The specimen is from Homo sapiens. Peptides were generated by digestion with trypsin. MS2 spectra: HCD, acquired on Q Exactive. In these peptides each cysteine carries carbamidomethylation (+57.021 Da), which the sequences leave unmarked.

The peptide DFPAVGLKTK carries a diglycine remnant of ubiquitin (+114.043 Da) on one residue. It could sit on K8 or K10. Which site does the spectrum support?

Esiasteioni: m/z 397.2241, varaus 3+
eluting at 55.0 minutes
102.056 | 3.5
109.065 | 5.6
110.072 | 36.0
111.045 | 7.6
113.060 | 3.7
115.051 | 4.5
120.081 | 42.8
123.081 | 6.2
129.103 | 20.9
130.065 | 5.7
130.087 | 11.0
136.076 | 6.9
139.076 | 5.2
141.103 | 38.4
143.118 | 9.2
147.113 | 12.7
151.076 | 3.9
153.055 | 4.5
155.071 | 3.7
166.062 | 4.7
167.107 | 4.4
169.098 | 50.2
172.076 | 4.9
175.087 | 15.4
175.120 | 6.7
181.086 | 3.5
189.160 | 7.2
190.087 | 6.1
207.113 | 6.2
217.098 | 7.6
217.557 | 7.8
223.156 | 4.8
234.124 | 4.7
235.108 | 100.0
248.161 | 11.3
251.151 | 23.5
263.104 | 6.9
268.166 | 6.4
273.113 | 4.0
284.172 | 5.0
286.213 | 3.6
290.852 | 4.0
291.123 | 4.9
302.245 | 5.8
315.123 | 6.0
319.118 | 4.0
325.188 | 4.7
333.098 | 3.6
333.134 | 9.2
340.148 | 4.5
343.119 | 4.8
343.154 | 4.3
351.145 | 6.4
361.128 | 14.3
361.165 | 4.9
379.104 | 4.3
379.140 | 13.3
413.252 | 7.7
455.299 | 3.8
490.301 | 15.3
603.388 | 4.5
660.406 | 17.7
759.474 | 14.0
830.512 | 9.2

The modification is assigned to K8: DFPAVGLK[GG]TK. The ions y1 at 147.113 and y2 at 248.161 fit K8 and not K10.

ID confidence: almost certain
Annotation:
- Imm-F, 120.081
- y1-H2O, 129.103
- y1-NH3, 130.087
- y1, 147.113
- a2, 235.108
- y2, 248.161
- b2, 263.104
- internal PAV, 268.166
- internal PAVG, 325.188
- internal GLK[GG], 413.252
- y3, 490.301
- y4, 603.388
- y5, 660.406
- y6, 759.474
- y7, 830.512